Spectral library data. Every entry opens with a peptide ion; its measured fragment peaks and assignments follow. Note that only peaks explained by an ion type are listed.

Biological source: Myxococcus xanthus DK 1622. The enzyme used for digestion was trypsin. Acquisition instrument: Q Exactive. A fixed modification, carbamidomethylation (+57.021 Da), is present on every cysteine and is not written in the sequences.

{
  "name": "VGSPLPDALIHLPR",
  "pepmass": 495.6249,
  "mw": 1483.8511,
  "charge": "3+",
  "mz_array": [110.072,129.102,145.061,157.097,157.133,167.081,175.119,183.149,185.092,185.128,211.144,213.087,224.103,242.113,244.129,251.150,255.144,272.172,284.124,385.256,397.210,410.263,516.304,522.314,572.844,621.371,635.398,656.369,748.478,819.520,934.547,1031.600],
  "intensity_array": [31,28,11,53,8,9,27,65,15,7,29,15,12,10,17,13,10,36,24,49,19,17,100,54,11,3,26,12,10,16,16,62],
  "annotation": ["imm H","a2","internal GS","b2","internal AL-CO","internal SP-H2O","y1","internal PL-CO","internal SP","internal AL","internal PL","internal PD","internal GSP-H2O","internal GSP","b3","internal IH","y2-NH3","y2","internal PDA","y3","internal LPDA","y7++","y9++","y4","y10++","y11++","y5","y12-NH3++","y6","y7","y8","y9"]
}
Certainty: secure, 99%

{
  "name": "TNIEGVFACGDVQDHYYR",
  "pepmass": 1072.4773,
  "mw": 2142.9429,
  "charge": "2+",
  "mz_array": [175.119,199.071,216.098,228.134,243.134,286.140,300.155,301.187,311.171,312.155,329.182,338.183,399.223,414.199,441.199,458.223,487.248,497.233,498.222,501.243,515.246,586.319,596.304,597.289,614.315,638.305,656.771,692.293,744.358,753.333,761.377,765.821,832.422,843.874,881.386,908.386,964.927,980.457,1063.478,1095.487,1152.507,1295.513,1312.538,1383.576,1512.627,1513.623,1530.644,1629.711,1686.735,1797.771,1815.784],
  "intensity_array": [17,5,98,7,8,6,11,4,4,4,27,16,4,4,5,8,5,10,11,20,17,10,10,13,15,68,4,5,5,13,6,10,5,8,16,6,5,32,5,7,35,4,56,64,5,6,100,10,42,4,17],
  "annotation": ["y1","b2-NH3","b2","internal NI","internal IE","internal EGV","internal IEG","a3","b3-H2O","b3-NH3","b3","y2","internal IEGV","internal NIEG","b4-NH3","b4","a5","b5-H2O","b5-NH3","y3","b5","a6","b6-H2O","b6-NH3","b6","y4","y10++","y11++","b7-NH3","y5","b7","y12++","b8","y14++","y6","y15++","y16++","y7","prec-H2O++","y8","y9","y10-NH3","y10","y11","y12-H2O","y12-NH3","y12","y13","y14","y15-H2O","y15"]
}
Certainty: secure, 99%